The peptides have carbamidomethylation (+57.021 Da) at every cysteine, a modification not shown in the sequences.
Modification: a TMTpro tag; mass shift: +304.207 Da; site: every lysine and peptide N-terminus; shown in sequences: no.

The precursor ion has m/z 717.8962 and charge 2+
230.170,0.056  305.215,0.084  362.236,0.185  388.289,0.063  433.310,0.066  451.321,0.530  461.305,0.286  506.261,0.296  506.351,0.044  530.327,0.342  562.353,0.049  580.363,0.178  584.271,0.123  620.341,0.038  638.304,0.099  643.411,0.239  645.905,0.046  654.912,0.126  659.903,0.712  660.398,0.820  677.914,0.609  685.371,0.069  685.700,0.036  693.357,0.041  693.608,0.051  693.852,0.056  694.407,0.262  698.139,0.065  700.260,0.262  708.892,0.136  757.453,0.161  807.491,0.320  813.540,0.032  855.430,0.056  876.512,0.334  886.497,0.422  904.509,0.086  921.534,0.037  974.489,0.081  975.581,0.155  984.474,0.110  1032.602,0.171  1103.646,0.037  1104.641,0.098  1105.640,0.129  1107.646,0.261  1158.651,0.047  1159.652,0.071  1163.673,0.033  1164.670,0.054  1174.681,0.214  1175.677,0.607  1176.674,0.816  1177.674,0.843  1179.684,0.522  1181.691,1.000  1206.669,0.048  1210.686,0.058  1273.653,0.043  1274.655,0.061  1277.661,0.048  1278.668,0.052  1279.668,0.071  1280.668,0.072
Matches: {"GVS(+79.97)LNEK": "very high"}
Calculated monoisotopic mass: 1433.7776 Da; Precursor error: +0.1 ppm; Share of listed intensity explained: 30%; Bonds covered: 6 of 6; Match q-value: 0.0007; Observed mass: 1433.778 Da; Order taken from the database: none
Peak identities: 451.321: y1, 580.363: y2, 694.407: y3, 807.491: y4, 974.489: y5, 362.236: b1, 461.305: b2, 855.430: b5, 984.474: b6, 562.353: y2-H2O, 876.512: y5-H3PO4, 975.581: y6-H3PO4, 530.327: b3-H3PO4, 643.411: b4-H3PO4, 757.453: b5-H3PO4, 886.497: b6-H3PO4, 433.310: a2, 708.892: p-H2O++, 305.215: intact tag

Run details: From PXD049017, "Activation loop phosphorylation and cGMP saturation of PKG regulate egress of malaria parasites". Source organism: Plasmodium falciparum 3D7. Proteins were digested with trypsin. Instrument: Orbitrap Eclipse, CID.